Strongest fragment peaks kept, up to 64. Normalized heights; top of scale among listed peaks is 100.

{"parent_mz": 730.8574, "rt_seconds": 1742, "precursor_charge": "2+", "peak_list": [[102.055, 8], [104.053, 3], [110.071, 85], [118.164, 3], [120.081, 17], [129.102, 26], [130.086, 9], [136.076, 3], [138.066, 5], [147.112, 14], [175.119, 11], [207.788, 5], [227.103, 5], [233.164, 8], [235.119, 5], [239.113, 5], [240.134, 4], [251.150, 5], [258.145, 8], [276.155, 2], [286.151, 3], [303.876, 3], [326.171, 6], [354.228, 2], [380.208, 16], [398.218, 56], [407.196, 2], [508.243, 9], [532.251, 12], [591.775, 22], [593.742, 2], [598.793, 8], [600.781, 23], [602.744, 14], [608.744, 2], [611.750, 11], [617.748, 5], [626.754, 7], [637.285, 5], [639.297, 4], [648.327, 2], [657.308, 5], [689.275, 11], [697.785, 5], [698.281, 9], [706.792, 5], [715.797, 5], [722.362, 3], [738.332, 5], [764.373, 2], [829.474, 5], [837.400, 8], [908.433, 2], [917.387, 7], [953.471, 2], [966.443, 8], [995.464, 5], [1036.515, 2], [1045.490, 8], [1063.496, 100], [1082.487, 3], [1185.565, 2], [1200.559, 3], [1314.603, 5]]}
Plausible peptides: {"FLHPEVTETMEK": 0.99}
Chemical formula: C65H101N15O21S
Calculated monoisotopic mass: 1459.7017 Da
Bonds covered: 10 of 11
Residues whose order the peaks leave open: F1-L2
Explained peaks:
147.112  y1 +K
276.155  y2 +E
407.196  y3 +M
508.243  y4 +T
637.285  y5 +E
738.332  y6 +T
837.400  y7 +V
966.443  y8 +E
1063.496  y9 +P
532.251  y9²⁺
1200.559  y10 +H
600.781  y10²⁺
398.218  b3 +FLH
953.471  b8
1185.565  b10 +TM
1314.603  b11 +E
129.102  y1-H2O
130.086  y1-NH3
258.145  y2-H2O
1045.490  y9-H2O
591.775  y10-H2O²⁺
380.208  b3-H2O
1036.515  b9-H2O
233.164  a2
227.103  int. PE
235.119  int. HP
251.150  int. LH
326.171  int. PEV
657.308  int. PEVTET
102.055  Imm-E
104.053  Imm-M
110.071  Imm-H
120.081  Imm-F

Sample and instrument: Taxonomy: Homo sapiens. The sample: material: right atrium biopsy; clinical group: mitral valve regurgitation; fraction: 5. Enzymatic digestion was performed using trypsin. The measurements used Q Exactive as the mass spectrometer and HCD for fragmentation.